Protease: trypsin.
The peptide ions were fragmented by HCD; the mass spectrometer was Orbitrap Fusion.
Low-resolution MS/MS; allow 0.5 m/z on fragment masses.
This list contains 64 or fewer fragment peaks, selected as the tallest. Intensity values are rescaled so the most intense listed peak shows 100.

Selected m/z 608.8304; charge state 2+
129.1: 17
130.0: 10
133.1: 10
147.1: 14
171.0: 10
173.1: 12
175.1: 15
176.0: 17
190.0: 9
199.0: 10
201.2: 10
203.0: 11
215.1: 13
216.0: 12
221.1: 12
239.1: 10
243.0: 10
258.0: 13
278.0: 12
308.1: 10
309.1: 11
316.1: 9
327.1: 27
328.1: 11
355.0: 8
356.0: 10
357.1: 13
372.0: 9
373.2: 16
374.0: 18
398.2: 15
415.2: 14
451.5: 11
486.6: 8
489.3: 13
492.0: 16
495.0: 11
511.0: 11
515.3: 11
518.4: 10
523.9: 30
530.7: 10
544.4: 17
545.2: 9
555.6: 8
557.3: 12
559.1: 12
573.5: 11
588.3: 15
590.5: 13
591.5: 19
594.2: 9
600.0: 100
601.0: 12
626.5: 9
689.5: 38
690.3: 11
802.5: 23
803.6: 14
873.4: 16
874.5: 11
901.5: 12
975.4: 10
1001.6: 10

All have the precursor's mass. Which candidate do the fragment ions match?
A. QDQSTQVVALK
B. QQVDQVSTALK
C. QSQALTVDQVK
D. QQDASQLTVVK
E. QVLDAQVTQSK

Option C, QSQALTVDQVK. Match counts for b and y ions: 3 for A, 4 for B, 11 for C, 5 for D and 4 for E.

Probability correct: 0.99
Peaks accounted for: 147.1 [y1 +K]; 489.3 [y4 +DQV]; 588.3 [y5 +V]; 689.5 [y6 +T]; 802.5 [y7 +L]; 873.4 [y8 +A]; 1001.6 [y9 +Q]; 415.2 [b4]; 129.1 [y1-H2O]; 199.0 [b2-NH3]; 327.1 [b3-NH3]; 398.2 [b4-NH3]; 316.1 [a3]; 600.0 [parent-H2O²⁺]; 690.3 [y6 iso1]; 803.6 [y7 iso1]